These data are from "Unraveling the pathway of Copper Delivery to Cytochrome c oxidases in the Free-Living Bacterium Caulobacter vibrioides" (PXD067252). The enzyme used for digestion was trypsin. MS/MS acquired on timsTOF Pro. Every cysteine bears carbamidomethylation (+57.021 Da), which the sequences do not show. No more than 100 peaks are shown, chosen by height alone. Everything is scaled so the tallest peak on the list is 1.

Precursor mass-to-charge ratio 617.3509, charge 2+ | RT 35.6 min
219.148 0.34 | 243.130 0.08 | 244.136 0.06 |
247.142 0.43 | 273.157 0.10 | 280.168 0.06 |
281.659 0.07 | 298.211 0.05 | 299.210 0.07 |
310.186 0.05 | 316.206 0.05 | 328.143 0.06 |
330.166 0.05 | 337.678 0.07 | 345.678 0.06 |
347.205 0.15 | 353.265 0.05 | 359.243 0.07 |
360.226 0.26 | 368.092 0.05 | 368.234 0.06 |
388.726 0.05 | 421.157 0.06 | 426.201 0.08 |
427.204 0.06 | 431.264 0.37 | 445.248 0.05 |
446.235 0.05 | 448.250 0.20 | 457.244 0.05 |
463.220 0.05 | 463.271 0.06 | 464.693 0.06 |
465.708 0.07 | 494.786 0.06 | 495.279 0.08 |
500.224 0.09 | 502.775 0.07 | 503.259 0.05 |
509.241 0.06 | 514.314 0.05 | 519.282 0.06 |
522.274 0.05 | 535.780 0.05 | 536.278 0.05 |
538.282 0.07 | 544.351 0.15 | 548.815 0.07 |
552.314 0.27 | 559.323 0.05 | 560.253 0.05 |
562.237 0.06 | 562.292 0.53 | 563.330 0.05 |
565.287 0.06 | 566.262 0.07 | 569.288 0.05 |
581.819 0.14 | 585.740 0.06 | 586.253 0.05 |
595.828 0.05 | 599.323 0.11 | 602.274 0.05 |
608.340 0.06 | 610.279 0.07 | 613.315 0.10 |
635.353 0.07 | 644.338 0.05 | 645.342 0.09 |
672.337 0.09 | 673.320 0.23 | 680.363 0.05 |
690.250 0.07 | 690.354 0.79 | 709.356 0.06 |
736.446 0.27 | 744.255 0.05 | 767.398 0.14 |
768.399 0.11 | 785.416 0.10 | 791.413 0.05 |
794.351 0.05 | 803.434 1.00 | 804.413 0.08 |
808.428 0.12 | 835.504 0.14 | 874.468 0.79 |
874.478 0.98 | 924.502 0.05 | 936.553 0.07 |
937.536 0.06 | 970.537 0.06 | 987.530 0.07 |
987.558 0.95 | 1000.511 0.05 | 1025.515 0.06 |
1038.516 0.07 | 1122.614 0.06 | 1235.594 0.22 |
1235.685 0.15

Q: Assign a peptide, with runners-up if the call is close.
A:
- FVIALQNTATR | high

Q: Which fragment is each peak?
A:
347.205: y3
448.250: y4
562.292: y5
690.354: y6
345.678: y6++
803.434: y7
874.478: y8
987.558: y9
247.142: b2
360.226: b3
431.264: b4
544.351: b5
672.337: y6-H2O
673.320: y6-NH3
785.416: y7-H2O
970.537: y9-NH3
219.148: a2
608.340: parent-H2O++
298.211: int(IAL)

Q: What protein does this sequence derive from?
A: GntR family transcriptional regulator (CCNA_00928, A0A0H3C4Y8), residues 161 to 171.

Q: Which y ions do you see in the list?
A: y3, y4, y5, y6, y7, y8 and y9.

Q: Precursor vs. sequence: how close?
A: The calculated m/z comes out at 617.3511, for an error of -0.4 ppm.

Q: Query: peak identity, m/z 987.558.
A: At m/z 987.558 the ion is y9, which denotes the last 9 residues (IALQNTATR), charge 1+.